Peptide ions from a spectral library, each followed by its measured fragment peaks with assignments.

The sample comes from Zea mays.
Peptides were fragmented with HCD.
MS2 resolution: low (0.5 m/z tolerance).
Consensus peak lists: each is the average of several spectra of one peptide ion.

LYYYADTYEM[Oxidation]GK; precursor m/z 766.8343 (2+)
129.51 / 1229, 135.99 / 9999 imm. Y, 147.20 / 523 y1
157.09 / 562, 159.08 / 430, 175.20 / 1020
178.22 / 473, 185.10 / 466, 186.35 / 446
187.32 / 478, 213.26 / 693, 243.22 / 452
249.19 / 6269 a2, 250.15 / 889, 257.88 / 475
275.22 / 552, 277.12 / 3757 b2, 278.22 / 630
287.32 / 886, 299.21 / 3686, 313.28 / 431
326.10 / 501, 327.27 / 853, 348.29 / 687
351.27 / 1230 y3, 352.21 / 429 y3 isotope, 405.17 / 428
416.23 / 596, 417.01 / 543, 433.32 / 578
439.55 / 436, 440.31 / 1116 b3, 441.30 / 638
462.13 / 435, 463.24 / 652 y4-NH3, 464.34 / 465
480.32 / 578 y4, 502.26 / 529, 503.78 / 478
505.35 / 434, 507.13 / 488, 509.62 / 448
511.36 / 582, 513.39 / 644, 517.43 / 622
529.89 / 640, 538.51 / 459, 557.48 / 484
561.46 / 465, 582.60 / 526, 597.45 / 638
600.70 / 440, 602.63 / 477, 603.51 / 435
607.47 / 450, 610.09 / 500, 616.51 / 707
617.45 / 794, 625.40 / 467 y5-H2O, 626.51 / 494
636.17 / 450, 643.36 / 1078 y5, 655.44 / 834
658.30 / 584, 660.96 / 524, 665.62 / 837
680.49 / 1010, 690.40 / 646, 694.45 / 469
699.59 / 463, 718.41 / 431, 744.40 / 1891 y6
749.34 / 811, 757.81 / 762, 781.53 / 511
788.64 / 524, 795.49 / 757, 796.57 / 525
814.62 / 500, 831.52 / 710, 859.59 / 2064 y7
860.46 / 712 y7 isotope, 866.36 / 2154, 867.41 / 473
877.52 / 1299, 878.64 / 1111, 879.54 / 1045
890.44 / 479 b7, 930.46 / 2895 y8, 931.60 / 1090 y8 isotope
1025.42 / 459, 1029.56 / 1290, 1030.61 / 822
1093.50 / 1249 y9, 1094.56 / 714 y9 isotope, 1101.82 / 738
1192.67 / 1833, 1193.69 / 572, 1256.60 / 1268 y10
1257.56 / 1009 y10 isotope
Assignment confidence: 99%

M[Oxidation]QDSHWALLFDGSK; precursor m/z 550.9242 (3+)
129.49 / 4025, 130.21 / 3147 y1-NH3, 133.57 / 1180
136.01 / 1975, 143.13 / 1110, 147.15 / 2693 y1
157.09 / 961, 159.09 / 9999 imm. W, 160.08 / 969
165.08 / 2091, 175.13 / 1138, 183.27 / 834
185.17 / 2539, 187.11 / 778, 199.26 / 1349
200.20 / 831, 201.19 / 1020, 213.20 / 1106
216.16 / 1114, 225.09 / 1340, 230.25 / 784
233.17 / 972, 234.19 / 1650 y2, 258.16 / 1106 b2-H2O
262.20 / 779, 263.14 / 1026, 273.17 / 798 y3-H2O
276.19 / 1260 b2, 291.21 / 6274 y3, 292.20 / 936
294.26 / 807, 340.22 / 1603, 369.33 / 1880
387.39 / 961, 389.28 / 942 y4-NH3, 391.24 / 787 b3
401.32 / 1726 b6^2, 404.84 / 3474, 406.23 / 4045 y4
407.22 / 778 y4 isotope, 414.28 / 767, 419.31 / 787
423.26 / 1152, 428.33 / 743, 436.92 / 1089 b7^2
450.32 / 762 a4, 451.33 / 1285, 461.39 / 1429
478.30 / 984 b4, 517.44 / 839, 518.48 / 756
523.37 / 998, 529.88 / 1388, 534.27 / 1388
535.36 / 1261, 542.47 / 755, 545.45 / 781
553.35 / 7714 y5, 554.35 / 1991 y5 isotope, 563.37 / 882
566.64 / 1052, 580.30 / 939, 581.37 / 831
587.51 / 2184 y10^2, 593.62 / 882, 597.41 / 1693
598.43 / 989, 615.36 / 2037 b5, 616.36 / 960 b5 isotope
637.41 / 837, 646.52 / 820, 648.52 / 975
664.48 / 755, 666.43 / 5805 y6, 667.39 / 2148 y6 isotope
671.68 / 842, 677.54 / 1042, 680.56 / 1601
688.56 / 1503 y12^2, 692.46 / 976, 697.49 / 902
708.38 / 929, 709.39 / 812, 710.61 / 882
735.40 / 980, 743.69 / 2717, 744.49 / 2066
746.47 / 1083, 757.65 / 860, 763.44 / 1129
779.52 / 5244 y7, 780.48 / 2949 y7 isotope, 781.49 / 907
787.56 / 955, 850.57 / 5439 y8, 851.58 / 2146 y8 isotope
872.54 / 1232, 873.49 / 1092, 1036.66 / 2220 y9
1037.61 / 1230 y9 isotope
Assignment confidence: 99%

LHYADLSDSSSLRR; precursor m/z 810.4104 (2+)
129.39 / 747, 130.05 / 739, 135.99 / 1036
147.14 / 779, 166.05 / 1900, 175.11 / 4995 y1
177.18 / 1368, 178.18 / 804, 205.16 / 1397
207.15 / 4854, 223.13 / 1696, 234.18 / 3171
235.15 / 2923, 244.15 / 878, 251.16 / 9999 b2
276.14 / 1006, 292.14 / 4255, 301.20 / 798
350.21 / 852, 376.32 / 751, 390.24 / 888
400.34 / 779, 404.32 / 750, 411.21 / 1812
414.32 / 4426 b3, 485.32 / 877 b4, 487.30 / 1101
504.32 / 1399, 510.76 / 4219 y9^2, 531.39 / 1345 y4
539.45 / 782, 549.38 / 1311, 565.22 / 749
591.40 / 1959, 600.37 / 4392 b5, 601.40 / 1393
604.02 / 840 y11^2, 646.51 / 950, 667.58 / 1080
675.63 / 897, 685.62 / 3324 y12^2, 687.49 / 1156 y6-H2O
688.48 / 1536 y6-NH3, 692.44 / 2080, 705.48 / 5773 y6
706.41 / 1683 y6 isotope, 713.48 / 1539 b6, 714.60 / 2029
721.18 / 909, 738.72 / 916, 745.55 / 2055
746.68 / 751, 752.31 / 947, 753.21 / 1568
754.15 / 3061 y13^2, 761.24 / 7037, 762.08 / 6682
778.59 / 1079, 779.54 / 2489, 792.75 / 2471
795.65 / 806, 801.78 / 8409 precursor-H2O^2, 802.49 / 2274
803.38 / 1296, 846.53 / 1313, 847.52 / 1048
864.69 / 776, 880.43 / 1970, 890.62 / 901
907.56 / 921 y8, 915.50 / 2942 b8, 916.44 / 1198 b8 isotope
949.68 / 768, 967.55 / 3545, 1002.66 / 1326 b9 or y9-H2O
1003.65 / 1029, 1020.67 / 3081 y9, 1021.62 / 941 y9 isotope
1054.53 / 2726, 1075.66 / 878, 1093.62 / 829
1094.63 / 826, 1111.53 / 8370, 1118.74 / 889
1164.61 / 964, 1165.54 / 823, 1182.58 / 5544
1189.63 / 1622 y11-NH3, 1195.58 / 840, 1206.79 / 754 y11
1213.76 / 871, 1309.72 / 874, 1351.78 / 750 y12-H2O
1352.78 / 2541, 1353.71 / 985, 1369.67 / 1995 y12
1386.66 / 1635, 1445.82 / 1807 b13, 1446.72 / 987 b13 isotope
1463.79 / 1033
Assignment confidence: 99%

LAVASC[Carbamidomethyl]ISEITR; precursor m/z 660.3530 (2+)
143.11 / 1465, 173.11 / 873, 175.12 / 2695 y1
187.18 / 616, 200.18 / 554, 211.20 / 736
227.23 / 451, 231.18 / 413, 239.31 / 1622
242.16 / 903, 244.17 / 655, 248.18 / 765
249.19 / 740, 258.24 / 578 y2-H2O, 285.13 / 590
288.22 / 597, 301.22 / 876, 343.20 / 925
361.22 / 462, 406.23 / 301, 518.37 / 1075 y4
519.42 / 517, 605.45 / 5659 y5, 606.42 / 966 y5 isotope
642.53 / 423, 651.53 / 1169 precursor-H2O^2, 657.51 / 664
718.52 / 3361 y6, 719.54 / 1227 y6 isotope, 878.53 / 3947 y7
879.51 / 1980 y7 isotope, 947.58 / 618 y8-H2O, 964.63 / 690
965.57 / 9999 y8, 966.59 / 4323 y8 isotope, 1036.58 / 9599 y9
1037.57 / 4709 y9 isotope, 1135.65 / 2402 y10, 1136.71 / 1632 y10 isotope
1206.67 / 865 y11
Assignment confidence: 99%

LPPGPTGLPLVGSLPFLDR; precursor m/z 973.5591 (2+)
175.12 / 599 y1, 183.16 / 1213 a2, 184.16 / 131
195.23 / 100, 211.15 / 715 b2, 212.10 / 124
252.17 / 252, 256.18 / 144, 290.32 / 195
335.22 / 169, 337.28 / 129, 341.24 / 166
353.22 / 114, 365.30 / 150, 369.28 / 131
392.26 / 120, 398.37 / 157, 410.24 / 154
426.29 / 112, 450.32 / 125, 495.34 / 394
496.34 / 161, 505.35 / 158, 523.35 / 489
524.36 / 154, 592.44 / 525 a7, 593.41 / 144
620.45 / 681 b7, 621.56 / 206 b7 isotope, 630.46 / 168
647.44 / 544 y5, 648.50 / 162 y5 isotope, 705.51 / 516 a8
706.54 / 173, 733.54 / 806 b8, 734.52 / 331 b8 isotope
760.55 / 111 y6, 791.86 / 111, 820.18 / 131
832.63 / 111, 847.55 / 117 y7, 868.79 / 1119 y17^2
869.60 / 297, 873.81 / 104, 895.45 / 116
904.59 / 723 y8, 905.64 / 431 y8 isotope, 908.01 / 125
908.72 / 219, 917.39 / 9999 y18^2, 918.14 / 1770
919.01 / 135, 929.61 / 128, 965.33 / 112
1003.66 / 342 y9, 1004.65 / 161 y9 isotope, 1039.66 / 101
1116.73 / 122, 1186.84 / 125, 1213.77 / 3530 y11
1214.76 / 2311 y11 isotope, 1215.75 / 447, 1326.90 / 172
1327.86 / 178, 1383.91 / 367 y13, 1384.91 / 290 y13 isotope
1561.93 / 155, 1562.96 / 121, 1582.02 / 399 y15
1583.03 / 282 y15 isotope, 1583.97 / 107, 1639.03 / 374
1640.07 / 471 b17-NH3, 1660.05 / 119, 1719.12 / 102
1736.04 / 2044 y17, 1737.03 / 2204 y17 isotope, 1738.06 / 733
Assignment confidence: 99%